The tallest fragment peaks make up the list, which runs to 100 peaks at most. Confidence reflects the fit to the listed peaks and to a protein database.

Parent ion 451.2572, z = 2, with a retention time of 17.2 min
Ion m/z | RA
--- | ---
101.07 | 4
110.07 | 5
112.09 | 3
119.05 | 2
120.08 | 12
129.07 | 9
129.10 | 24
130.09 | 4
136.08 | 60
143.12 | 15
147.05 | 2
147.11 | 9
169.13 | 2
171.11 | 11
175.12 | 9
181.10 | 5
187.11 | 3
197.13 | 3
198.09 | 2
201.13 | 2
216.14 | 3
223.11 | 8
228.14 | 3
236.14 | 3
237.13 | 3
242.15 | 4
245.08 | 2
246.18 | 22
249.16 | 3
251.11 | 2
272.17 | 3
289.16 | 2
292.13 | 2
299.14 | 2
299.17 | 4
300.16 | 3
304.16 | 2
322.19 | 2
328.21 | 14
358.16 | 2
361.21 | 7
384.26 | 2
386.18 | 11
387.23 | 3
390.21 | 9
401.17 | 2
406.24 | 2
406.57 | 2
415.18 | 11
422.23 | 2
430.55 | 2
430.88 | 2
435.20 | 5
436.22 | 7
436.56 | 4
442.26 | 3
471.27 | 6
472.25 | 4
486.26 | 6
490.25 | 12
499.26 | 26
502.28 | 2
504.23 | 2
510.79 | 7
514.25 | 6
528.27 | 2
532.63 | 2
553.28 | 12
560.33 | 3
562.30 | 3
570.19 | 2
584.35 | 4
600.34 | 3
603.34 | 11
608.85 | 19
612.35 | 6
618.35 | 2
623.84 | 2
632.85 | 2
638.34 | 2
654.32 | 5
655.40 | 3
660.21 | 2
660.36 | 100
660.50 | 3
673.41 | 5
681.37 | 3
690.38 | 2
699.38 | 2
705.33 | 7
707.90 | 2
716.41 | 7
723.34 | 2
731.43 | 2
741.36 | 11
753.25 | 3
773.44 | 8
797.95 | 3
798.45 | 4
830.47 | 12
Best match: AGIGIEDVK, almost certain, 99%
Theoretical neutral mass: 900.4916 Da | Cleavages seen: 8 of 8 | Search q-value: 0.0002 | Protein match: acetyl-CoA C-acetyltransferase (DEACI_1776, A0A8S0VWQ8) | Protein positions: 308-316 | Residues the ladder does not order: none
Peak annotations:
147.11  y_1
246.18  y_2
361.21  y_3
490.25  y_4
603.34  y_5
660.36  y_6
773.44  y_7
387.23  y_7^2
830.47  y_8
129.07  b_2
242.15  b_3
299.17  b_4
129.10  y_1-H2O
130.09  y_1-NH3
472.25  y_4-H2O
101.07  a_2
228.14  int. GIG
300.16  int. GIE
358.16  int. IED
415.18  int. GIED
Probably co-isolated: NRDLISTYTNR (3+), giving y_1 175.12, y_2 289.16, b_3 386.18, y_3 390.21, b_4 499.26, y_4 553.28, b_5 612.35, y_5 654.32, b_6 699.38, y_6 741.36

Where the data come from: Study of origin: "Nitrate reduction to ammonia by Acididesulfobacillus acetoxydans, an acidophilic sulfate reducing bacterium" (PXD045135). Origin (species): Acididesulfobacillus acetoxydans. The sample: strain: DSM 29876; material: cells; medium: anoxic basal medium with glycerol and yeast extract; time: mid-exponential phase; treatment: sulfate as electron acceptor (20 mM sulfate). Proteolysis: trypsin. Fragment spectra were generated by HCD and measured on Orbitrap Exploris 480.